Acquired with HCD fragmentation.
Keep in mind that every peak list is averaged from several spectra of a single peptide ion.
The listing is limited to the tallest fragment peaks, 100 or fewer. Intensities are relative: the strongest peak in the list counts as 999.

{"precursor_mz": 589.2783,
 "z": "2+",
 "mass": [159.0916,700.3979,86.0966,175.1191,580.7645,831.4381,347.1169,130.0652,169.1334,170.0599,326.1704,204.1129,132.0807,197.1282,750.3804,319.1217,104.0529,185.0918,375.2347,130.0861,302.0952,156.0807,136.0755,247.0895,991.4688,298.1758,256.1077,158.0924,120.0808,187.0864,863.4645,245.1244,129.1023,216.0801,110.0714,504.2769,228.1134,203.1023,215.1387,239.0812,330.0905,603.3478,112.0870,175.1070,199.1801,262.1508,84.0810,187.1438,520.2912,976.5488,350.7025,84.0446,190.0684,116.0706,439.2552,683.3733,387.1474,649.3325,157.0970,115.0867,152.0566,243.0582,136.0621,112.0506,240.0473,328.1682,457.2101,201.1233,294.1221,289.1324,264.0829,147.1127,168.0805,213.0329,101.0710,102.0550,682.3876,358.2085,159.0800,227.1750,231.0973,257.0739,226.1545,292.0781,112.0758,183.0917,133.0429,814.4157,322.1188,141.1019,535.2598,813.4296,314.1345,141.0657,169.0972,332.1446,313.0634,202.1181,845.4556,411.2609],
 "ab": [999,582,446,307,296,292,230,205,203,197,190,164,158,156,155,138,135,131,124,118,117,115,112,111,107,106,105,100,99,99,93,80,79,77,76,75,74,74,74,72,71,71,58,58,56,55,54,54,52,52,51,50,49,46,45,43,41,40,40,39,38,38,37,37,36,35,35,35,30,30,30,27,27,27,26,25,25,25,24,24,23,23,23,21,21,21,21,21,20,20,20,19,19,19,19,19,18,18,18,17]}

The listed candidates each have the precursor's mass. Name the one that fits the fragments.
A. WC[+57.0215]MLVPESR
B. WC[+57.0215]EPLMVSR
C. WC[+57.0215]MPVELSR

WC[+57.0215]MPVELSR, choice C. Matches (b and y ions) = 7 for A, 5 for B and 10 for C.

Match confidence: secure, 99%
Assignments: 84.0446 (imm. E-H2O), 86.0966 (imm. L/I), 102.0550 (imm. E), 104.0529 (imm. M), 112.0870 (imm. R-NH3), 133.0429 (imm. C(cam)), 158.0924 (y1-NH3), 159.0916 (imm. W), 169.1334 (internal PV-CO), 175.1191 (y1), 197.1282 (internal PV), 201.1233 (internal LS), 245.1244 (y2-NH3), 262.1508 (y2), 264.0829 (internal C[+57.0215]M-CO), 292.0781 (internal C[+57.0215]M), 319.1217 (a2), 326.1704 (internal PVE), 328.1682 (internal MPV), 347.1169 (b2), 350.7025 (y6^2), 358.2085 (y3-NH3), 375.2347 (y3), 439.2552 (internal PVEL), 457.2101 (internal MPVE), 504.2769 (y4), 580.7645 (precursor-NH3^2), 603.3478 (y5), 682.3876 (y6-H2O), 683.3733 (y6-NH3), 700.3979 (y6), 813.4296 (y7-H2O), 814.4157 (y7-NH3), 831.4381 (y7), 991.4688 (y8)